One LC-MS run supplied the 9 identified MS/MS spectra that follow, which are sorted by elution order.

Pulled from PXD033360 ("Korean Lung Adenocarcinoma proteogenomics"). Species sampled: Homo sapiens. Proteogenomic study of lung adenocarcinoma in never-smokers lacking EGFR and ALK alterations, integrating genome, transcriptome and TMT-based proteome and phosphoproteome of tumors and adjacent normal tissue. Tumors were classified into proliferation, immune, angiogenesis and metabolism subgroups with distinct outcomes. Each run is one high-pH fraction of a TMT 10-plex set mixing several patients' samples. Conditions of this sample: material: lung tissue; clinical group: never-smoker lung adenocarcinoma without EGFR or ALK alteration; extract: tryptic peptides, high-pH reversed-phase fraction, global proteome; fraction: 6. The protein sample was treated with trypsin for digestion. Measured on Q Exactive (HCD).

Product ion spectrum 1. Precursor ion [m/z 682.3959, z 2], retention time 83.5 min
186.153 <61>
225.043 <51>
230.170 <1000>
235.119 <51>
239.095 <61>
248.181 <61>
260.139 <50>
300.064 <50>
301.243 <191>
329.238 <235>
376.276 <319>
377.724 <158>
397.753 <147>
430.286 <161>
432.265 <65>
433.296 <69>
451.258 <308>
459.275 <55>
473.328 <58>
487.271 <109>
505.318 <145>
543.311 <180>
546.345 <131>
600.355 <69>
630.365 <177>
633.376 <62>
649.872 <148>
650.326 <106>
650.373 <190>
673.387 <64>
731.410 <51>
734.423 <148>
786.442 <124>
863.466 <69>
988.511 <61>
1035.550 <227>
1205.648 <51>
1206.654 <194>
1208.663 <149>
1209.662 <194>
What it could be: {"(tmt)-VTAETQEK(tmt)": "very strong, 99%"}
Calculated monoisotopic mass: 1362.7760 Da
Precursor mass error: +0.9 ppm
Fragment annotation:
230.17,tag ion
301.24,a1
329.24,b1
376.28,y1
430.29,b2
473.33,a3
505.32,y2
630.37,b4
633.38,y3
673.39,precursor-H2O++
731.41,b5
734.42,y4
863.47,y5
988.51,b7
1035.55,y7

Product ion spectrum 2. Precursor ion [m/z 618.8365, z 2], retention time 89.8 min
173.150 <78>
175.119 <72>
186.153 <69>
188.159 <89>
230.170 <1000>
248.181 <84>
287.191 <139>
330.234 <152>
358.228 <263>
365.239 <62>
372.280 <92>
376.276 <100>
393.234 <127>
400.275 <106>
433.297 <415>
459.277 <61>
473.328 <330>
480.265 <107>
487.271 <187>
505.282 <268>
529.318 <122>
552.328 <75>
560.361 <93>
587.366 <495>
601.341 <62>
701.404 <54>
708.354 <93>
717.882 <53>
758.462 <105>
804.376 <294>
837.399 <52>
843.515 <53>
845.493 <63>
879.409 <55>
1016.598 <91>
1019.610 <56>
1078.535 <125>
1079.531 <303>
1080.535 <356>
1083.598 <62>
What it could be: {"(tmt)-GLEC(cam)DGK(tmt)": "very strong, 99%"}
Calculated monoisotopic mass: 1235.6586 Da
Precursor mass error: -0.1 ppm
Fragment annotation:
230.17,tag ion
287.19,b1
372.28,a2
376.28,y1
400.28,b2
433.30,y2
529.32,b3
708.35,y4
804.38,b5
837.40,y5

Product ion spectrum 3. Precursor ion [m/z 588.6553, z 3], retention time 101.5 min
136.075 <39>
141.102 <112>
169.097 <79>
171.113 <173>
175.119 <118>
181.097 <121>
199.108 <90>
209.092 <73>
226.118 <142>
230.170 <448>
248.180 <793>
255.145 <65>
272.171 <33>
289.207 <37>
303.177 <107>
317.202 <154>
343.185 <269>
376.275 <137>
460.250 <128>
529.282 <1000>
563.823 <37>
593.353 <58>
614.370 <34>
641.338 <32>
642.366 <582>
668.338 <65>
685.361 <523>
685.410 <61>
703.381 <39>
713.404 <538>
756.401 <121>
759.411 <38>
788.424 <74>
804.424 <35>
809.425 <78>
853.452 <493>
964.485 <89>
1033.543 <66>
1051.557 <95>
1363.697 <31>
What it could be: {"(tmt)-SPDLAPTPAPQSTPR": "very strong, 99%"}
Calculated monoisotopic mass: 1762.9417 Da
Precursor mass error: +1.4 ppm
Fragment annotation:
141.10,internal AP-CO
169.10,internal AP
171.11,internal PT-CO
175.12,y1
181.10,internal PT-H2O
199.11,internal PT
226.12,internal PQ
230.17,tag ion
255.15,y2-NH3
272.17,y2
289.21,a1
317.20,b1
343.19,y6++
460.25,y4
529.28,b3
614.37,a4
642.37,b4
668.34,y6-NH3
685.36,y6
685.41,a5
713.40,b5
756.40,y7
853.45,y8
1033.54,y10-H2O
1051.56,y10

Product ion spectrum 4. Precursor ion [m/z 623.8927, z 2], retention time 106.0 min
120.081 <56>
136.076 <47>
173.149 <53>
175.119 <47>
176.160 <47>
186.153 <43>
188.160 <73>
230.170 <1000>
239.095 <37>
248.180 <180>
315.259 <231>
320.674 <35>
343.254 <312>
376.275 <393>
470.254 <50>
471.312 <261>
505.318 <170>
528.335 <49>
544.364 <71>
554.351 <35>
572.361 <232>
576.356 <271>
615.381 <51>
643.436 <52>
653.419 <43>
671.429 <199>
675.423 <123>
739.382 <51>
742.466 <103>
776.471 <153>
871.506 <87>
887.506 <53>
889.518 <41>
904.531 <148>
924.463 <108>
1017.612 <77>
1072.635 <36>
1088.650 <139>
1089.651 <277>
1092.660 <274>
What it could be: {"(tmt)-LQTVAEK(tmt)": "very strong, 99%"}
Calculated monoisotopic mass: 1245.7698 Da
Precursor mass error: +0.8 ppm
Fragment annotation:
230.17,tag ion
315.26,a1
343.25,b1
376.28,y1
471.31,b2
505.32,y2
544.36,a3
554.35,b3-H2O
572.36,b3
576.36,y3
615.38,precursor-NH3++
643.44,a4
653.42,b4-H2O
671.43,b4
675.42,y4
742.47,b5
776.47,y5
871.51,b6
887.51,y6-NH3
904.53,y6

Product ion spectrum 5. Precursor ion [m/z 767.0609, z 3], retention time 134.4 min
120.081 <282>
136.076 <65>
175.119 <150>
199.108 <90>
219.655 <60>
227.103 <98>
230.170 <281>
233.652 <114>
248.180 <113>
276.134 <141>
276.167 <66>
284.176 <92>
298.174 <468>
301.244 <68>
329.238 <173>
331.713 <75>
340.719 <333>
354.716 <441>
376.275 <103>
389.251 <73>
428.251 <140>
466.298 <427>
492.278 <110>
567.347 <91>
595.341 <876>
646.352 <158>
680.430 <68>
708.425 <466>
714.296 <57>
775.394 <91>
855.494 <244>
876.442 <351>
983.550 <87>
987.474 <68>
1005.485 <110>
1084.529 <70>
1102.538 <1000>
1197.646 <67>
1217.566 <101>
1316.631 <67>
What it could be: {"(tmt)-VHEIFQVDPETEQEITR": "very strong, 99%"}
Calculated monoisotopic mass: 2298.1695 Da
Precursor mass error: -3.7 ppm
Fragment annotation:
120.08,imm. F
175.12,y1
199.11,internal PE-CO
227.10,internal PE
230.17,tag ion
233.65,b2++
276.13,internal FQ
276.17,y2
298.17,b3++
301.24,a1
329.24,b1
354.72,b4++
389.25,y3
428.25,b5++
466.30,b2
492.28,b6++
567.35,a3
595.34,b3
646.35,y5
680.43,a4
708.43,b4
714.30,internal PETEQE
775.39,y6
855.49,b5
876.44,y7
983.55,b6
987.47,y8-H2O
1005.49,y8
1084.53,y9-H2O
1102.54,y9
1197.65,b8
1217.57,y10
1316.63,y11

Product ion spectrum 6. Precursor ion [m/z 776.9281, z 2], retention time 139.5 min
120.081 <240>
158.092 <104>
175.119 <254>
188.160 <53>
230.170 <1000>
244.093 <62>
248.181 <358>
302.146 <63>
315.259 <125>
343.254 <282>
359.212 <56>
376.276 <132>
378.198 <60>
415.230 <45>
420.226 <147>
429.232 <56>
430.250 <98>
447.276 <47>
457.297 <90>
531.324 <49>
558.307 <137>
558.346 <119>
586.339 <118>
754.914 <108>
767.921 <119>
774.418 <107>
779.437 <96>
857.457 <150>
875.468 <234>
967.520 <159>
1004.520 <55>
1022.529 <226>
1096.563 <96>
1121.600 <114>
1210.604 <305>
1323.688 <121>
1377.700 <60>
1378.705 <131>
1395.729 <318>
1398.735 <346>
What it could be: {"(tmt)-LNESTTFVLGSR": "very strong, 99%"}
Calculated monoisotopic mass: 1551.8460 Da
Precursor mass error: -2.8 ppm
Fragment annotation:
120.08,imm. F
158.09,y1-NH3
175.12,y1
230.17,tag ion
244.09,internal NE
302.15,y3-NH3
315.26,a1
343.25,b1
415.23,y4-NH3
457.30,b2
531.32,y5
558.35,a3
586.34,b3
767.92,precursor-H2O++
774.42,b5
779.44,y7
857.46,b6-H2O
875.47,b6
967.52,y9
1004.52,b7-H2O
1022.53,b7
1096.56,y10
1121.60,b8
1210.60,y11

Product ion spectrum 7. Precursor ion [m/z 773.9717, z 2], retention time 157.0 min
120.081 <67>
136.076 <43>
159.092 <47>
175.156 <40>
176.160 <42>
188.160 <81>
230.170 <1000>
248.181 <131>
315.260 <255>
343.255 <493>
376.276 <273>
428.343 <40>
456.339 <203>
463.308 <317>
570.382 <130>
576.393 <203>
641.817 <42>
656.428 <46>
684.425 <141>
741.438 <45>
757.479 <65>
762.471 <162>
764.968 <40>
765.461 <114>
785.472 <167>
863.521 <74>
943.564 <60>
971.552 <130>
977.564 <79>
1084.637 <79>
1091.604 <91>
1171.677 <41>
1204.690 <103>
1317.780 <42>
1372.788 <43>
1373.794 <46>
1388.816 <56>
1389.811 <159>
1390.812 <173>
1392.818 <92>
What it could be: {"(tmt)-LLNNTWLSK(tmt)": "very strong, 99%"}
Calculated monoisotopic mass: 1545.9285 Da
Precursor mass error: +0.3 ppm
Fragment annotation:
159.09,imm. W
230.17,tag ion
315.26,a1
343.26,b1
376.28,y1
428.34,a2
456.34,b2
463.31,y2
570.38,b3
576.39,y3
656.43,a4
684.43,b4
757.48,a5
762.47,y4
764.97,precursor-H2O++
765.46,precursor-NH3++
785.47,b5
863.52,y5
971.55,b6
977.56,y6
1084.64,b7
1091.60,y7
1171.68,b8
1204.69,y8

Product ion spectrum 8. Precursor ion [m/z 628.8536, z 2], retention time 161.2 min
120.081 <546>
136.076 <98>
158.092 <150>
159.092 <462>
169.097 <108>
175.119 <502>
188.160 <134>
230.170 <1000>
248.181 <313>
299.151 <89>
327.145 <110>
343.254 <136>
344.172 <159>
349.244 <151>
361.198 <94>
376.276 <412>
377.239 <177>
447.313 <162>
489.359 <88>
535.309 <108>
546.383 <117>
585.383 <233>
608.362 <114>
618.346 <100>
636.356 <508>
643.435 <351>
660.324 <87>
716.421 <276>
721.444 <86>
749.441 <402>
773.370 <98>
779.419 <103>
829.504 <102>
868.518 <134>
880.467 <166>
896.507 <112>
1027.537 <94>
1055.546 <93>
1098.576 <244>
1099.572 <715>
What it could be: {"(tmt)-FTGTLFWR": "very strong, 99%"}
Calculated monoisotopic mass: 1255.6916 Da
Precursor mass error: +0.8 ppm
Fragment annotation:
120.08,imm. F
158.09,y1-NH3
159.09,imm. W
175.12,y1
230.17,tag ion
344.17,y2-NH3
349.24,a1
361.20,y2
377.24,b1
535.31,b3
608.36,a4
618.35,b4-H2O
636.36,b4
721.44,a5
749.44,b5
779.42,y6
868.52,a6
880.47,y7
896.51,b6

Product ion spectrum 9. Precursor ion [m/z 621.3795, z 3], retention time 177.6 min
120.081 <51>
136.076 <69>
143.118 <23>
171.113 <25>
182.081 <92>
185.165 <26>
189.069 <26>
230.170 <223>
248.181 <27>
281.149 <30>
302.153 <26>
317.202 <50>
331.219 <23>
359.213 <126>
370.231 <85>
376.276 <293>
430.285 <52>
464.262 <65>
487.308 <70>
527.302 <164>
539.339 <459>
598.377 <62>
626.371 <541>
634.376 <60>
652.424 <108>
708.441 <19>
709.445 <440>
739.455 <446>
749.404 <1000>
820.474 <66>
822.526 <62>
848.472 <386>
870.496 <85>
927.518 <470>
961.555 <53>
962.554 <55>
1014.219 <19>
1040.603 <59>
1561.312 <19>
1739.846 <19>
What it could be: {"(tmt)-EPAVLMGILGIYK(tmt)": "very strong, 99%"}
Calculated monoisotopic mass: 1861.1153 Da
Precursor mass error: +0.7 ppm
Fragment annotation:
136.08,imm. Y
143.12,internal AV-CO
171.11,internal AV
189.07,internal MG
230.17,tag ion
302.15,internal LMG
331.22,a1
359.21,b1
376.28,y1
527.30,b3
539.34,y2
598.38,a4
626.37,b4
652.42,y3
709.45,y4
739.46,b5
822.53,y5
870.50,b6
927.52,b7
1040.60,b8